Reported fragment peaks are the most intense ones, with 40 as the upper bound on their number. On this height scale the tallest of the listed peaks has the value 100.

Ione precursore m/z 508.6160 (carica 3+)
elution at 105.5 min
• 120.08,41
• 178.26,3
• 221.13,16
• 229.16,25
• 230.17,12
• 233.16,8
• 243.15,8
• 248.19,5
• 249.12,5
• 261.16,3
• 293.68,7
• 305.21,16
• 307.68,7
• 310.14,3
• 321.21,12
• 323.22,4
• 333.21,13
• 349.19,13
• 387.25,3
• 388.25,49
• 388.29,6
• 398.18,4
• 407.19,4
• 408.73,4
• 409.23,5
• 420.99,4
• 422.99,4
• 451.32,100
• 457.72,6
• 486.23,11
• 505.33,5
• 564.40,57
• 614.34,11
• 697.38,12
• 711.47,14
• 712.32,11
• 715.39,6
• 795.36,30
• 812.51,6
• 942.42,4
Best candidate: (tmtpro)-T(ph)PETFLK(tmtpro)
Confidence: very high
Formula: C55[13C]14H113N10[15N]4O21P
Calculated mass: 1522.8293 Da
Share of listed intensity explained: 61%
Cleavages seen: 5 of 6
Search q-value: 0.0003
Observed mass: 1522.826 Da
Residues the ladder does not order: P2-E3
Interpreted peaks:
y1: 451.32
y2: 564.40
immonium F: 120.08
b4-H2O: 795.36
intact tag: 305.21
internal TF-CO: 221.13
y3: 711.47
b1: 486.23
b3: 712.32
b3-H3PO4: 614.34
internal FL-CO: 233.16
y4: 812.51
b4-H3PO4: 715.39
internal TF: 249.12
b5-H2O: 942.42
internal FL: 261.16

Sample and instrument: Sample conditions: fraction: 1. Digest: trypsin. Fragmentation used: HCD.